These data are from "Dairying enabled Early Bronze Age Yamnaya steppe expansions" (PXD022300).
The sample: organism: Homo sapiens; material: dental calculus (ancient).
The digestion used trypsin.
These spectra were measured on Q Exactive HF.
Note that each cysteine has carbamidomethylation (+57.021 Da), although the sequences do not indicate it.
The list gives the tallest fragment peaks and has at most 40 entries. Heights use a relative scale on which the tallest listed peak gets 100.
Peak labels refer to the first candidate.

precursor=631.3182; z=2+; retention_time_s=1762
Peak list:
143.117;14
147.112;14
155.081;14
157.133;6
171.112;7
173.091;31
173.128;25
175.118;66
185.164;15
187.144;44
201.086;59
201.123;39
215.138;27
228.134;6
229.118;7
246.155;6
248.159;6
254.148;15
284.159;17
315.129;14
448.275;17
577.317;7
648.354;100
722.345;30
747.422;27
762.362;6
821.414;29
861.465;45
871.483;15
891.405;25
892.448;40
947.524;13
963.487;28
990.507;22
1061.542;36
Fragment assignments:
y1 147.112
y2 248.159
y4 448.275
y5 577.317
y6 648.354
y7 747.422
y8 861.465
y9 990.507
y10 1061.542
b2 201.086
a2 173.091
internal VA-CO 143.117
internal VA 171.112
internal SL-CO 173.128
internal LT-CO 187.144
internal SL 201.123
internal LT 215.138
internal AEN 315.129
Sequence: EAAENVAESLTK (firm)
Elemental formula: C52H88N14O22
Calculated monoisotopic mass: 1260.6198 Da
Intensity explained: 61%
Observed mass: 1260.622 Da